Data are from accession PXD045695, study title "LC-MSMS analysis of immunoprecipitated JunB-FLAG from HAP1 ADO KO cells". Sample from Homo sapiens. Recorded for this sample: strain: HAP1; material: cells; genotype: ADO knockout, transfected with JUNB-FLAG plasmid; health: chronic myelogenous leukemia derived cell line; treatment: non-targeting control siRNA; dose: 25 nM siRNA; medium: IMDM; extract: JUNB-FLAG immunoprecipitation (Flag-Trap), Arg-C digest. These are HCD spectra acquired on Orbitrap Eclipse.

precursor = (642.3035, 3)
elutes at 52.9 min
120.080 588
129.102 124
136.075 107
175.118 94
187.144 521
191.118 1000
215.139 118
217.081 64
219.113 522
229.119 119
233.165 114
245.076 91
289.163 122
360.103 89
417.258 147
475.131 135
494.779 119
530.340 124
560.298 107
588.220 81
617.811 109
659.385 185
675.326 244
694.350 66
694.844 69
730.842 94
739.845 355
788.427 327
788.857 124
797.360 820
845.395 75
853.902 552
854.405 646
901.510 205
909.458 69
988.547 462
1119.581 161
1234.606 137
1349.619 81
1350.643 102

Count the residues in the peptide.
16 residues long.

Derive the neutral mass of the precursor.
Neutral mass: 1923.889 Da; formula: (m/z − 1.00728) × 3.

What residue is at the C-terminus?
The residue is arginine (R).

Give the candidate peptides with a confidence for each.
AFLDEDDMSLEEIKNR
ID confidence: very high, 99%

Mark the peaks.
| m/z | ion |
|---|---|
| 175.118 | y1 |
| 289.163 | y2 |
| 417.258 | y3 |
| 530.340 | y4 |
| 659.385 | y5 |
| 788.427 | y6 |
| 901.510 | y7 |
| 988.547 | y8 |
| 494.779 | y8^2+ |
| 1119.581 | y9 |
| 560.298 | y9^2+ |
| 1234.606 | y10 |
| 617.811 | y10^2+ |
| 1349.619 | y11 |
| 675.326 | y11^2+ |
| 739.845 | y12^2+ |
| 797.360 | y13^2+ |
| 853.902 | y14^2+ |
| 219.113 | b2 |
| 730.842 | y12-H2O^2+ |
| 788.857 | y13-NH3^2+ |
| 845.395 | y14-NH3^2+ |
| 191.118 | a2 |
| 217.081 | int DE-CO |
| 229.119 | int LD |
| 245.076 | int DE |
| 360.103 | int DED |
| 475.131 | int DEDD |
| 120.080 | F immonium |
| 854.405 | y14^2+ isotope |

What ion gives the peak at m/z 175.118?
m/z 175.118 is due to y1, that is, the last residue (R), charge 1+.

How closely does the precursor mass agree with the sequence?
The mass error is +0.1 ppm, as the calculated m/z is 642.3034.

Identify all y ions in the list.
y1, y2, y3, y4, y5, y6, y7, y8, y9, y10, y11, y12, y13 and y14.